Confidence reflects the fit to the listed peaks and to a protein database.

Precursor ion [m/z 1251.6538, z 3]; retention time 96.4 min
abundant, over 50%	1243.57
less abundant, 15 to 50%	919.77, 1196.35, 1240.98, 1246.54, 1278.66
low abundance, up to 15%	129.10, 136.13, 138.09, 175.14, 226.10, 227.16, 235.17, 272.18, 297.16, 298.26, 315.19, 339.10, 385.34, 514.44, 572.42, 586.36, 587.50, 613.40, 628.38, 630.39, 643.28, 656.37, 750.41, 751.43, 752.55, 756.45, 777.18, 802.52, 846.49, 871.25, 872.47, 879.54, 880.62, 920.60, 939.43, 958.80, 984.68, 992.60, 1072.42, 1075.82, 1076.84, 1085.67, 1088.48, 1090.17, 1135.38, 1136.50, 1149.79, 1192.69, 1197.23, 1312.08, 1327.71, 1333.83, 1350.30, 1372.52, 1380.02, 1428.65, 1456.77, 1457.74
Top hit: DKAILDIERPDLMIYEPHFTYSLLEHVELPR (firm, 98%)
PTMs: none; Elemental formula: C172H266N42O50S; Calculated mass: 3751.9284 Da; Share of listed intensity explained: 22%; Bond coverage: 14 of 30
Identified fragments: 136.13 Imm-Y, 175.14 y1, 226.10 b2-H2O, 227.16 b2-NH3, 272.18 y2, 315.19 b3, 514.44 y4, 613.40 y5, 628.38 a6, 656.37 b6, 750.41 y6, 802.52 y13++, 879.54 y7, 880.62 y7 isotope, 919.77 y15++, 992.60 y8, 1075.82 b18++, 1192.69 y10, 1350.30 y22++, 1456.77 y12, 1457.74 y12 isotope

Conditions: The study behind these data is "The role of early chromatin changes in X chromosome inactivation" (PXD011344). Sample source (organism): Mus musculus. Experimental condition: strain: TX1072 female embryonic stem cell line or derived clone; material: embryonic stem cell nuclear extract; extract: anti-FLAG immunoprecipitation, on-bead digest. Protein digestion was performed with trypsin. Spectra were acquired by HCD fragmentation; the instrument was Orbitrap Fusion. Fragment masses are of low resolution, good to about 0.5 m/z.